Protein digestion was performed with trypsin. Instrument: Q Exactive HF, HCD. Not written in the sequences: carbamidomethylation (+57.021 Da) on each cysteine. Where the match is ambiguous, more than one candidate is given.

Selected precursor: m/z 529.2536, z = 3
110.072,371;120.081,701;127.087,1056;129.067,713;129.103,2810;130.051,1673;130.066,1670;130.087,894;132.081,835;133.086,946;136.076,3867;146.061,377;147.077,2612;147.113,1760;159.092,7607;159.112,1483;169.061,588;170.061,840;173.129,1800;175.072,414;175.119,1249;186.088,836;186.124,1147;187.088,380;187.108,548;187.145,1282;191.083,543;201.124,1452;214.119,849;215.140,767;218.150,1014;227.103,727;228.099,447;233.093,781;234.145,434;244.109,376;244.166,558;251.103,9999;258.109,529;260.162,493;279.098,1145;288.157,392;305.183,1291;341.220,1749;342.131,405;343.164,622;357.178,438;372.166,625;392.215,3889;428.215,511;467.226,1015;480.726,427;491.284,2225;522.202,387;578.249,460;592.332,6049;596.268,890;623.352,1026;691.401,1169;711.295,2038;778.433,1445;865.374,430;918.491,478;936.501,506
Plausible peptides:
1. DYWGQGTSVTVSSAK	99%
Error: -1.9 ppm | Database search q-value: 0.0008 | Termini: one end was not made by the enzyme | Order taken from the database: D1-Y2, W3-G4, G6-T7
Fragment annotation: {"y1-H2O+": 129.103, "y1-NH3+": 130.087, "immonium Y": 136.076, "int. SS-CO": 147.077, "y1+": 147.113, "immonium W": 159.092, "int. SV-CO": 159.112, "int. SS": 175.072, "int. GQ": 186.088, "int. SV": 187.108, "y2-NH3+": 201.124, "y2+": 218.150, "int. WG": 244.109, "a2+": 251.103, "b2+": 279.098, "y3-NH3+": 288.157, "y3+": 305.183, "int. WGQ": 372.166, "y4+": 392.215, "y5+": 491.284, "b4+": 522.202, "y6+": 592.332, "y7+": 691.401, "y8+": 778.433, "y10-H2O+": 918.491, "y10+": 936.501}